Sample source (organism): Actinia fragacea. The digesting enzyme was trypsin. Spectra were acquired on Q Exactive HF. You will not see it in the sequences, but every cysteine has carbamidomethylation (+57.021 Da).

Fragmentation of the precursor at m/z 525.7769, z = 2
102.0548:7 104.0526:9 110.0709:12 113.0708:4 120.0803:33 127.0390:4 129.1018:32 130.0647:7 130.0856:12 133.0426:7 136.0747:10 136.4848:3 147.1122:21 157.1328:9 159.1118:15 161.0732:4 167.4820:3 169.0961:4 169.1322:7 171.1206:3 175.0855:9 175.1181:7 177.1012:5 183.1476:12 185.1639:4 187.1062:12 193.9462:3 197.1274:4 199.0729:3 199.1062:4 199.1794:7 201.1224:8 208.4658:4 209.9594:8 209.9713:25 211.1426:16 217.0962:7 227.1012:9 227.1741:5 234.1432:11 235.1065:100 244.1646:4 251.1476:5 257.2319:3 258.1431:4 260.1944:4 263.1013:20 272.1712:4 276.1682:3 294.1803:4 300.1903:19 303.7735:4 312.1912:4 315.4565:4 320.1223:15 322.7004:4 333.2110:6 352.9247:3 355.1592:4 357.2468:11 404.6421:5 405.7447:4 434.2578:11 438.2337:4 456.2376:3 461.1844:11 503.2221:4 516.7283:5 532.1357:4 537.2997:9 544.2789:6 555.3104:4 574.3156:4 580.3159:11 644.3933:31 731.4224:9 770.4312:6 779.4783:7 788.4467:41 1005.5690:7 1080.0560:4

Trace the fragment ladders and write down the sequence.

Precursor record: m/z 525.7769 | charge 2+ | neutral mass 1049.539 Da.

y ions: C-terminus first, starting mass water plus a proton (19.018):
y1 147.1122: +128.0944 = K
y2 234.1432: +87.0310 = S
y3 333.2110: +99.0678 = V
y4 434.2578: +101.0468 = T
y6 644.3933: +210.1355 = a mass that would fit L/I + P
y7 731.4224: +87.0291 = S
y8 788.4467: +57.0243 = G
The whole peptide (MH+) lies 262.10 above the last y ion, matching a mass that would fit D + F, or M + M

b series read N-terminus first; origin at a proton (1.007):
b2 263.1013: +262.0940 = a mass that would fit D + F, or M + M
b3 320.1223: +57.0210 = G

Sequence with mass gaps: <262.0940>GS<210.1355>TVSK.

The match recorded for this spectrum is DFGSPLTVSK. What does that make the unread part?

DF weighs 262.095, for the gap of 262.0940.
PL weighs 210.137, for the gap of 210.1355.
Calculated mass 1049.539 Da; observed 1049.539 Da.

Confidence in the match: firm, 99%
Annotation: 147.1122 y1, 234.1432 y2, 333.2110 y3, 434.2578 y4, 644.3933 y6, 322.7004 y6^2, 731.4224 y7, 788.4467 y8, 263.1013 b2, 320.1223 b3, 129.1018 y1-H2O, 130.0856 y1-NH3, 770.4312 y8-H2O, 235.1065 a2, 159.1118 internal VS-CO, 169.0961 internal VS-H2O, 183.1476 internal PL-CO, 187.1062 internal VS, 201.1224 internal TV, 211.1426 internal PL, 294.1803 internal PLT-H2O, 312.1912 internal PLT, 120.0803 imm F